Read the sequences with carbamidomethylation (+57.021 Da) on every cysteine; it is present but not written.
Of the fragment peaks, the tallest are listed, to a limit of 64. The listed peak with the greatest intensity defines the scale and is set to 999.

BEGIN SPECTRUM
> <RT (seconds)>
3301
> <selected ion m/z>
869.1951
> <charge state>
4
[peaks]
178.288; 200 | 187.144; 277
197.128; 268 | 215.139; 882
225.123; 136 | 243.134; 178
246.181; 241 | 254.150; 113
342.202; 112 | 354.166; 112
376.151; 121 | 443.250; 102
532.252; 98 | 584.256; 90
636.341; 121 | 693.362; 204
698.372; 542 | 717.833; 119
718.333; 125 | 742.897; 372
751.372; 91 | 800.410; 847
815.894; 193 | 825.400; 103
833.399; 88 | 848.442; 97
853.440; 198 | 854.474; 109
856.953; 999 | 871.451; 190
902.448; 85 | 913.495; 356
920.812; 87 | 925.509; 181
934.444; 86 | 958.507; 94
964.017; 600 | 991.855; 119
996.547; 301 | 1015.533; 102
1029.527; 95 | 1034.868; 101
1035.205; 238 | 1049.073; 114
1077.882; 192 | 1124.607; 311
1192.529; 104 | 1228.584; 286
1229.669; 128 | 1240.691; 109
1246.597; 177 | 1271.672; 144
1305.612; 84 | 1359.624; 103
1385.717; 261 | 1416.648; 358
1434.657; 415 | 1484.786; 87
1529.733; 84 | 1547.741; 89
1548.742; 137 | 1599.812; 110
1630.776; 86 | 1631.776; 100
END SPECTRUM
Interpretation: ELEETIRPYDMGITLLDVNFQAARPPEEVK (high)
Modifications: none
Formula: C154H245N39O50S
Mass error: -1.0 ppm
Backbone bonds with an ion: 20 of 29
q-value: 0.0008
From protein: Protein HflK (hflK, P0ABC8)
Position in protein: 219-248
Organism: Escherichia coli
Observed mass: 3472.751 Da
Order not shown by the fragments: E1-L2, T5-R7, P8-D10, P25-E28, V29-K30
Assigned peaks: 856.953 -> y15++ | 215.139 -> a2 | 800.410 -> y14++ | 964.017 -> y17++ | 698.372 -> y6 | 1434.657 -> b12 | 742.897 -> y13++ | 1416.648 -> b12-H2O | 913.495 -> y16++ | 1124.607 -> y10 | 996.547 -> y9 | 1228.584 -> b10-H2O | 1385.717 -> y12 | 246.181 -> y2 | 1035.205 -> y27+++ 13C | 693.362 -> y12++ | 853.440 -> b7-H2O | 815.894 -> b14-H2O++ | 1077.882 -> y28+++ | 871.451 -> b7 | 925.509 -> y8 | 243.134 -> b2 | 1246.597 -> b10 | 1271.672 -> y11 | 1548.742 -> b13 13C | 225.123 -> b2-H2O | 718.333 -> b12++ 13C | 636.341 -> y11++ | 376.151 -> int. PYD | 991.855 -> y26+++ | 717.833 -> b12++ | 1049.073 -> y19++ | 342.202 -> int. LLD | 354.166 -> b3-H2O | 1599.812 -> y14 | 854.474 -> y7 | 1359.624 -> b11-H2O | 443.250 -> int. TLLD | 1034.868 -> y27+++ | 1631.776 -> b14-NH3 | 532.252 -> int. RPYD | 848.442 -> y15-NH3++ | 584.256 -> b5-H2O | 1547.741 -> b13 | 1484.786 -> y13 | 1630.776 -> b14-H2O | 1529.733 -> b13-H2O

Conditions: The sample originates from Escherichia coli. The study develops and validates false-discovery-rate estimation for protein-protein interactions identified by crosslinking mass spectrometry in E. coli. In this dataset, complexes affinity-purified from E. coli K12 strains with endogenously SPA-tagged RpoB, NusG or YacL were crosslinked with the photoactivatable crosslinker sulfo-SDA. Crosslinked peptides were separated by size exclusion and acquired per fraction in duplicate injections to map the binding site of YacL on RNA polymerase. Protease: trypsin. Instrument for these spectra: Orbitrap Fusion Lumos.